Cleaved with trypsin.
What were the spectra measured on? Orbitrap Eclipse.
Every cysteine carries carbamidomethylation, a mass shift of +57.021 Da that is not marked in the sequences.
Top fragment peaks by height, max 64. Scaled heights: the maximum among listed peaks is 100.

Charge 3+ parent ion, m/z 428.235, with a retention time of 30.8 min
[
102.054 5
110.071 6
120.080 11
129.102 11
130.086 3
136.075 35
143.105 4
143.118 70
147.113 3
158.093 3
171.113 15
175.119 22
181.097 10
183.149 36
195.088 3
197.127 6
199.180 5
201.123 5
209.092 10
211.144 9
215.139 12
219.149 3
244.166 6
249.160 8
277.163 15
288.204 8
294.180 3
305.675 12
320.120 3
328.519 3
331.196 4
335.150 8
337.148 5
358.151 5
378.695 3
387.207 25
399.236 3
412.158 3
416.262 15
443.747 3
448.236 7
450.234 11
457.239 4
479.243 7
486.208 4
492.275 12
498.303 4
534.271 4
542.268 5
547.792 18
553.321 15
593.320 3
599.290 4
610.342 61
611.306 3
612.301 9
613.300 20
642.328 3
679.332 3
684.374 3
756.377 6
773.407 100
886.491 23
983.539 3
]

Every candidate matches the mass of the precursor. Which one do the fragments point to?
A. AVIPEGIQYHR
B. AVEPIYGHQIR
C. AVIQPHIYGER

Choice B, AVEPIYGHQIR. Matched ions (b and y): 4 for A, 14 for B and 3 for C.

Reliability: 99%
Identified fragments:
* 773.407 = y6
* 143.118 = a2
* 610.342 = y5
* 183.149 = int. PI-CO
* 136.075 = Y immonium
* 387.207 = y6^2
* 886.491 = y7
* 175.119 = y1
* 547.792 = y9-H2O^2
* 277.163 = y4^2
* 416.262 = y3
* 553.321 = y4
* 171.113 = b2
* 305.675 = y5^2
* 492.275 = y8^2
* 211.144 = int. PI
* 288.204 = y2
* 756.377 = y6-NH3
* 110.071 = H immonium
* 102.054 = E immonium
* 358.151 = int. YGH
* 486.208 = int. YGHQ
* 328.519 = y8^3
* 378.695 = y6-NH3^2
* 195.088 = int. GH
* 158.093 = y1-NH3
* 443.747 = y7^2
* 983.539 = y8
* 593.320 = y5-NH3
* 399.236 = y3-NH3